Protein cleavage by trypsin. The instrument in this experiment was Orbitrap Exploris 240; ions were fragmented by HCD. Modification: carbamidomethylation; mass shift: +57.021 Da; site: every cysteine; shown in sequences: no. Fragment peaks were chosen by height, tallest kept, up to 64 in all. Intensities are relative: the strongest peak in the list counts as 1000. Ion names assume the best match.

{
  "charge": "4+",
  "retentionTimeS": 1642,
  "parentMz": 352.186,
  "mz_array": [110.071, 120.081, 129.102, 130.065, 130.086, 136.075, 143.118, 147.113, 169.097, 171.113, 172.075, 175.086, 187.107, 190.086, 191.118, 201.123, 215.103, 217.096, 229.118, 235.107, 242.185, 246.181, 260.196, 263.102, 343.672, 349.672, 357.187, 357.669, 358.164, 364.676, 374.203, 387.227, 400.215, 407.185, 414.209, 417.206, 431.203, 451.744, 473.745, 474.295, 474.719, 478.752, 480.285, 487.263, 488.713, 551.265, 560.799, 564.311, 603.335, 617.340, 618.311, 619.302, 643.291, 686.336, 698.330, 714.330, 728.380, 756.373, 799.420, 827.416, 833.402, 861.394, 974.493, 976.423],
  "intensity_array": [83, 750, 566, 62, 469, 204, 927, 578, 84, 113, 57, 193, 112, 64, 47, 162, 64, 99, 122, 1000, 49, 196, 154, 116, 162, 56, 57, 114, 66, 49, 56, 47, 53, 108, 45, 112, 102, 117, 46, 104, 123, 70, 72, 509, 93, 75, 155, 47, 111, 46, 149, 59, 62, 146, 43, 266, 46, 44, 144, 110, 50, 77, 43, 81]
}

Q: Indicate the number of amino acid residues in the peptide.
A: It contains 12 residues.

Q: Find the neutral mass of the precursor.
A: First m/z − 1.00728, then × 4: 1404.715 Da.

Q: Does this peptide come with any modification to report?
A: No, none to report.

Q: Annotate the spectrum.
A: 147.11 = y1 +K, 260.20 = y2 +I, 480.29 = y4 +GY, 617.34 = y5 +H, 387.23 = y6^2 +R, 451.74 = y7^2 +E, 487.26 = y8^2 +A, 560.80 = y9^2 +F, 374.20 = y9^3, 618.31 = y10^2 +D, 171.11 = b2 +AV, 129.10 = y1-H2O, 130.09 = y1-NH3, 242.19 = y2-H2O, 478.75 = y8-NH3^2, 143.12 = a2, 187.11 = int VD-CO, 215.10 = int VD, 235.11 = int DF-CO, 263.10 = int DF, 357.19 = int AER, 110.07 = imm H, 120.08 = imm F, 136.08 = imm Y

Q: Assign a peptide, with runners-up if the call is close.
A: AVDFAERHGYIK
Assignment confidence: 99%
Lower-ranked matches: none in contention

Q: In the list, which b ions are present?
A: b2.